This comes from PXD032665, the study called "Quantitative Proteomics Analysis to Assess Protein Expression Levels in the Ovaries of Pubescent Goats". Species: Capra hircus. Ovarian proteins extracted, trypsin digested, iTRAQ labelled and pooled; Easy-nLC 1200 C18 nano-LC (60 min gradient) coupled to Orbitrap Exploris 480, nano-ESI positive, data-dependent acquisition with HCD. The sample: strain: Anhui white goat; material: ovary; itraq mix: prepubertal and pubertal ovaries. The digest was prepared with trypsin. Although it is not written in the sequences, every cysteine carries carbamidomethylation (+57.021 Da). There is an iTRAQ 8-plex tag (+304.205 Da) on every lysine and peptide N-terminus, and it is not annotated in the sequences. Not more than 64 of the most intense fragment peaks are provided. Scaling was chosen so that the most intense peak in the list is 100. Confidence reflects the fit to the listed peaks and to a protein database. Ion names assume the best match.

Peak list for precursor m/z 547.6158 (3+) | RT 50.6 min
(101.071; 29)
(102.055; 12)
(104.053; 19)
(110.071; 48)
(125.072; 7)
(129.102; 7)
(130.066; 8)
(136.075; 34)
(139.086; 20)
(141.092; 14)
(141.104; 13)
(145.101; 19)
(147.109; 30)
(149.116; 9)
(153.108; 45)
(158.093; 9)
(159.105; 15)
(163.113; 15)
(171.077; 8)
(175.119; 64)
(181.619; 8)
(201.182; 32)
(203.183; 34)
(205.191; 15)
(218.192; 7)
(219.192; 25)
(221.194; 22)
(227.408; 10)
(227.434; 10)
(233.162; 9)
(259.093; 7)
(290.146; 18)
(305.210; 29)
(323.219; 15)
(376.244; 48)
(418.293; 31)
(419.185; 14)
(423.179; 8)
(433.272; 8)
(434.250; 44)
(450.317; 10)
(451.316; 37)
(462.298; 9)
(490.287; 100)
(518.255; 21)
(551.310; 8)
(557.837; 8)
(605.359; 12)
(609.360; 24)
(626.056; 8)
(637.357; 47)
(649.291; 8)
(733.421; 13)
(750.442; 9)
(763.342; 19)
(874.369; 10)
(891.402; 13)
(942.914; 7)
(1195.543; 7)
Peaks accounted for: {"175.119": "y(1)", "290.146": "y(2)", "419.185": "y(3)", "518.255": "y(4)", "649.291": "y(5)", "763.342": "y(6)", "891.402": "y(7)", "376.244": "b(1)", "490.287": "b(2)", "637.357": "b(3)", "750.442": "b(4)", "158.093": "y(1)-NH3", "874.369": "y(7)-NH3", "733.421": "b(4)-NH3", "462.298": "a(2)", "609.360": "a(3)", "101.071": "Q immonium", "102.055": "E immonium", "104.053": "M immonium", "305.210": "intact tag"}
Putative peptide: ANFLQNMVEDR
Probability correct: 99%
Other possibilities: nothing close
Molecular formula: C63[13C]7H113N20[15N]O22S; Calculated monoisotopic mass: 1639.8295 Da; Mass error: -2.4 ppm; Share of listed intensity explained: 43%; Bonds covered: 10 of 10; Precursor neutral mass: 1639.826 Da; Order not fixed by the main ion series: none